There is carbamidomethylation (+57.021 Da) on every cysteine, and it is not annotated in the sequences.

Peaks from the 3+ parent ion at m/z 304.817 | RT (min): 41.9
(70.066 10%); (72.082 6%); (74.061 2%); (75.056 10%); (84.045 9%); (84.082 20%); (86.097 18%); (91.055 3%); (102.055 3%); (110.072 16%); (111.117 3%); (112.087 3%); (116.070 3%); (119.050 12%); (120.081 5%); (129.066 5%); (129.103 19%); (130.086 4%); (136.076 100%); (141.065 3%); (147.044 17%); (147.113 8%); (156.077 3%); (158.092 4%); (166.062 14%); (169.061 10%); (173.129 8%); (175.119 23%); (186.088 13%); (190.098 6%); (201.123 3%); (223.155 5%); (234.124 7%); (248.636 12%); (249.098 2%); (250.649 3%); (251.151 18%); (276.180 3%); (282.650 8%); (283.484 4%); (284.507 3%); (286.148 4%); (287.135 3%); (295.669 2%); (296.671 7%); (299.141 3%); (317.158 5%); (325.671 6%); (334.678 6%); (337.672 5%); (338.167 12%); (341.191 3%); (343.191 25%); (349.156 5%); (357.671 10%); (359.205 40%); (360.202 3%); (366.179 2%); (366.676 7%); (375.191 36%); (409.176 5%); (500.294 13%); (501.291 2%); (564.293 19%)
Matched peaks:
84.045: Q-NH3 immonium
84.082: K-NH3 immonium
112.087: R-NH3 immonium
136.076: Y immonium
158.092: y1-NH3
175.119: y1
250.649: y5-CH4SO^2
282.650: y5^2
283.484: precursor-CH4SO^3
299.141: precursor-NH3^3
338.167: y6-NH3^2
343.191: y7-CH4SO^2
366.676: y7-NH3^2
375.191: y7^2
500.294: y5-CH4SO
564.293: y5
Likeliest peptide: YGQGGM[Oxidation]KR (very likely, 85%)
Mods: oxidation on M6
Formula: C37H61N13O12S
Monoisotopic mass: 911.4283 Da
Explained intensity: 44%
Protein: rRNA-processing protein EBP2 (EBP2, P36049)
Residues: 383-390
Precursor neutral mass: 911.429 Da
Order not fixed by the main ion series: G2-Q3, G4-K7

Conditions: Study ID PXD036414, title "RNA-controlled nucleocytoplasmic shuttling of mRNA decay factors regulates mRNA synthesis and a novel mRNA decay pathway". Organism: Saccharomyces cerevisiae. The sample: treatment: anti-FLAG pull-down (bait Xrn1-FLAG); extract: SDS-PAGE in-gel tryptic digest. For digestion, trypsin was used. The instrument in this experiment was Q Exactive; ions were fragmented by HCD.